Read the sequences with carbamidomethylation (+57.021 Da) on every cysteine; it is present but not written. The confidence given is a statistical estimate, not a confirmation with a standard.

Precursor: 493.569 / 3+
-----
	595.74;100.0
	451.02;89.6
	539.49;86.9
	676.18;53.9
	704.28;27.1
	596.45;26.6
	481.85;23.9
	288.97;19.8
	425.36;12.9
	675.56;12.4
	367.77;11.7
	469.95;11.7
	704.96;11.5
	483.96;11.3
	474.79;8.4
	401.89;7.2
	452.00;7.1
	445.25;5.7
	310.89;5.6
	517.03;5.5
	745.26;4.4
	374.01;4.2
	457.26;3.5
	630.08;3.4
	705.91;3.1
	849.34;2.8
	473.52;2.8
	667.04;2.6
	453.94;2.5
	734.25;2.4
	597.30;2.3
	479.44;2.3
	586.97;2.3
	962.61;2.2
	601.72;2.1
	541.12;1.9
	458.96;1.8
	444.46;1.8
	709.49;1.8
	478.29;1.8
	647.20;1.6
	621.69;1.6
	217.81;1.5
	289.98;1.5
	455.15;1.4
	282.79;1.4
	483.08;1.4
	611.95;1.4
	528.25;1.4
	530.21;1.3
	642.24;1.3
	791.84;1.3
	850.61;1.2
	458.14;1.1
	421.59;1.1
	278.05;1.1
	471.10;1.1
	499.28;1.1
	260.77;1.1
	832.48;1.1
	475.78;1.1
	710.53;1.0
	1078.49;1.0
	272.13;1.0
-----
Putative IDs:
  AGCLDIDSSDKAAR [99%]
Chemical formula: C58H99N19O24S
Calculated monoisotopic mass: 1477.6831 Da
Explained intensity: 77%
Backbone bonds with an ion: 8 of 13
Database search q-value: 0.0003
Protein: Carboxyl transferase (Amuc_0201, B2UM96)
Position in protein: 334-347
Species: Akkermansia muciniphila
Neutral mass: 1477.685 Da
Residues the ladder does not order: S8-D10, K11-R14
Peak annotations:
  288.97 b3
  367.77 y7(2+)
  374.01 a4
  401.89 b4
  425.36 y8(2+)
  445.25 y4
  451.02 y12(3+) or b9-H2O(2+)
  469.95 y13(3+)
  481.85 y9(2+)
  517.03 b5
  539.49 y10(2+)
  595.74 y11(2+)
  630.08 b6
  676.18 y12(2+)
  704.28 y13(2+)
  734.25 y7
  745.26 b7
  849.34 y8
  962.61 y9

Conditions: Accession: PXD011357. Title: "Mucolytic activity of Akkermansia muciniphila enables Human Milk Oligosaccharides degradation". Origin (species): Akkermansia muciniphila ATCC BAA-835. Recorded for this sample: strain: Muc T (ATCC BAA-835); material: cells; genotype: wild type; medium: basal medium with 0.5% purified mucin; time: 15 h. Proteins were proteolysed with trypsin. Note that the data were acquired on LTQ Orbitrap with CID fragmentation. The fragment scans are low resolution (about ±0.5 m/z).